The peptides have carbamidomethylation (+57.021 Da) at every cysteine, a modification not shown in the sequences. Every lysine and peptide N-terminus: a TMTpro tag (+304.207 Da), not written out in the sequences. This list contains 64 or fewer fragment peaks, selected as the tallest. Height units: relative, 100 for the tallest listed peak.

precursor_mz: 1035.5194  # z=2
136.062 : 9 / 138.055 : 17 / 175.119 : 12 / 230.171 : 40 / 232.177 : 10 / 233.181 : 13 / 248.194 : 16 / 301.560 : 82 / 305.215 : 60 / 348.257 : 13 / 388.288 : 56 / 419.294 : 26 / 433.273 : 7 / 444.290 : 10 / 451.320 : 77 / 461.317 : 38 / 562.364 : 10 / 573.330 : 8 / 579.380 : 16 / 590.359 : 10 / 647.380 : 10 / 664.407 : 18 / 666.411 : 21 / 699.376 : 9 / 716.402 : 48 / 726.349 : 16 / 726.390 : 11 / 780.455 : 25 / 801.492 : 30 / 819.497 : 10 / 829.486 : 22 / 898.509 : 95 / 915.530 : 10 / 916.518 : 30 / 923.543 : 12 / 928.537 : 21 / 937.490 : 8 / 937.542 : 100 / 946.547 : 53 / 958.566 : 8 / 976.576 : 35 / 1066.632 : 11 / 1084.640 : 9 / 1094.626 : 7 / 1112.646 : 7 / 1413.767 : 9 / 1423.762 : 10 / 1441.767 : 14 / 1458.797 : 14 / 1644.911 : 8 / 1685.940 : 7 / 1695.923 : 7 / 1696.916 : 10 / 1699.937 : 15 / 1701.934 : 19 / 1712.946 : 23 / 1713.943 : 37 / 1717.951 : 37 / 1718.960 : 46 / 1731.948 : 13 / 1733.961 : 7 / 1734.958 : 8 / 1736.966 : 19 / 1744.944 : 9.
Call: REGS[Phospho]LS[Phospho]PVNSQK
Reliability: 99%
Mods: phosphorylation on S4 and phosphorylation on S6 | Chemical formula: C69[13C]14H144N20[15N]4O32P2 | Explained intensity: 27% | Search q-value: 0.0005 | Source protein: E3 ubiquitin-protein ligase HECW1 (Hecw1, Q8K4P8) | Species: Mus musculus
Peak labels:
- 451.32: y1
- 579.38: y2
- 666.41: y3
- 780.46: y4
- 976.58: y6
- 461.32: b1
- 590.36: b2
- 647.38: b3
- 958.57: y6-H2O
- 573.33: b2-NH3
- 716.40: b4-H3PO4
- 829.49: b5-H3PO4
- 562.36: a2
- 305.22: tag ion

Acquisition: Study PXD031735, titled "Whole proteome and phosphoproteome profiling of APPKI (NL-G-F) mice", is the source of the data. Taxonomy: Mus musculus. Peptides were generated by digestion with trypsin. MS instrument: Q Exactive HF | fragmentation: HCD.